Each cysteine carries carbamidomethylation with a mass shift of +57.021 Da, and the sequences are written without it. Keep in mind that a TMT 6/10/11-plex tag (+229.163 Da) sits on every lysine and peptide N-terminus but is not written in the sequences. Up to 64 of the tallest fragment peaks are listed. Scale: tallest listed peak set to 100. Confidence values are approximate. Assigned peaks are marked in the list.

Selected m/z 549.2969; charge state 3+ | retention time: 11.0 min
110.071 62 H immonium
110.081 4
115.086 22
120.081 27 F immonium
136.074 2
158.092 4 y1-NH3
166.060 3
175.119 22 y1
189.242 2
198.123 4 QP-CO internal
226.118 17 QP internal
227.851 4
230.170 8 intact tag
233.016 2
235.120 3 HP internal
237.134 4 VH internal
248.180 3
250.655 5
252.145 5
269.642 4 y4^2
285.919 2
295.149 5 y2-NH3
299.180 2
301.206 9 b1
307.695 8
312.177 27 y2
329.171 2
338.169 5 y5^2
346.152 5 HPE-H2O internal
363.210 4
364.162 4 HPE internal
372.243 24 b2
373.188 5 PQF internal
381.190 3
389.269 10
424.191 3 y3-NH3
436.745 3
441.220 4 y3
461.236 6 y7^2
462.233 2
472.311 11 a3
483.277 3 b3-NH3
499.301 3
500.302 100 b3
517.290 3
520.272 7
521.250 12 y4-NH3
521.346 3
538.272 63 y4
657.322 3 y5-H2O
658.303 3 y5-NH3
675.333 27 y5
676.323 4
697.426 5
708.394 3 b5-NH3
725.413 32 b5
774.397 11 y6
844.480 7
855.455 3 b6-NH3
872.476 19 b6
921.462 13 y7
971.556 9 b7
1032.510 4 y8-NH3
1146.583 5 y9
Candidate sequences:
- AAQPQFVHPEHR	99%
Mods: only the fixed ones; Molecular formula: C71[13C]4H113N22[15N]O19; Calculated mass: 1644.8688 Da; Precursor error: +0.1 ppm; Share of listed intensity explained: 83%; Backbone bonds with an ion: 10 of 11; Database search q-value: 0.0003; Protein's organism: Homo sapiens; Observed mass: 1644.869 Da

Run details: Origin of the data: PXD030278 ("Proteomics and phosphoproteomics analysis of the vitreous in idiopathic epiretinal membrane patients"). The sample comes from Homo sapiens. Sample conditions: material: vitreous humor. Proteolytic enzyme: trypsin. Peptides were fragmented with HCD and the spectra were recorded on Orbitrap Exploris 480.